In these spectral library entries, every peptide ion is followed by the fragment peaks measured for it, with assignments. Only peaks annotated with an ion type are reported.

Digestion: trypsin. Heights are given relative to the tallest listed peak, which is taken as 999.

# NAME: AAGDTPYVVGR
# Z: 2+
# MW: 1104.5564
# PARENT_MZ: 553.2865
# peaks
115.0865; 579 [a2] | 136.0756; 483 [imm(Y)] | 143.0812; 620 [b2] | 175.1189; 520 [y1] | 200.1027; 251 [b3]
232.1398; 285 [y2] | 244.0932; 136 [internal-AGD] | 315.1295; 123 [b4] | 331.2092; 131 [y3] | 345.7008; 280 [y6 2+]
387.2149; 133 [y7-H2O 2+] | 430.2775; 146 [y4] | 593.3353; 130 [y5] | 690.3939; 999 [y6] | 791.4358; 261 [y7]
963.4936; 341 [y9]
//
Match probability: 99%